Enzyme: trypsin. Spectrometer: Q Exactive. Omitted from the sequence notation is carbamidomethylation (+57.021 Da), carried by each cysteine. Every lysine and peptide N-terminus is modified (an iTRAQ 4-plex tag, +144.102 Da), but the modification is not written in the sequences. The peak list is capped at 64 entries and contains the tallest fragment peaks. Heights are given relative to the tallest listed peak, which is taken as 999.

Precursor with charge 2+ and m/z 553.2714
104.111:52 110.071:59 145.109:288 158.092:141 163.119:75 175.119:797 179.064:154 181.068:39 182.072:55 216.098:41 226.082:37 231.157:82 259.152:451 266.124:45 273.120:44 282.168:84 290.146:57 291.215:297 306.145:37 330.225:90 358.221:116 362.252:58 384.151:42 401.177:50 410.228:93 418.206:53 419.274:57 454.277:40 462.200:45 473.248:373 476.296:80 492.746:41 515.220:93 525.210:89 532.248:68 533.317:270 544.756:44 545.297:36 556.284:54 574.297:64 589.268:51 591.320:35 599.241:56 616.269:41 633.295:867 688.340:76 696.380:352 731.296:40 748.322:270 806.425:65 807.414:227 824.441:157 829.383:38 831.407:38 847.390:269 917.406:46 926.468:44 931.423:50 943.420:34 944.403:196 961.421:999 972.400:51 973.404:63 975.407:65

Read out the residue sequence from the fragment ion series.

At charge 2+, a precursor m/z of 553.2714 gives a neutral mass of 1104.528 Da.

The y ladder begins at 19.018 (water plus a proton) and is read from the C-terminus:
y1 175.119: +156.101 = R
y2 290.146: +115.027 = D
y3 418.206: +128.060 = Q
y4 532.248: +114.042 = N
y5 633.295: +101.047 = T
y6 748.322: +115.027 = D
y7 847.390: +99.068 = V
Delta (MH+ - last y): 258.15 = N with the terminal +144.10

Reading from the N-terminal end, the b series starts at a proton (1.007):
b1 259.152: +258.145 = N with the terminal +144.10
b2 358.221: +99.069 = V
b3 473.248: +115.027 = D
b4 574.297: +101.049 = T
b5 688.340: +114.043 = N
b7 931.423: +243.083 = a gap, perhaps D + Q, or E + N, or G + W
End of the b ladder to MH+ - H2O: 156.10 = R

This spectrum was matched to NVDTNQDR, which has a computed mass of 1104.528 Da.

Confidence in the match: 99%
Fragment assignments:
  145.109 intact tag
  158.092 y1-NH3
  175.119 y1
  216.098 internal TN
  231.157 a1
  259.152 b1
  273.120 y2-NH3
  290.146 y2
  330.225 a2
  358.221 b2
  401.177 y3-NH3
  418.206 y3
  473.248 b3
  515.220 y4-NH3
  532.248 y4
  544.756 parent-NH3++
  556.284 b4-H2O
  574.297 b4
  616.269 y5-NH3
  633.295 y5
  688.340 b5
  731.296 y6-NH3
  748.322 y6
  829.383 y7-H2O
  847.390 y7
  931.423 b7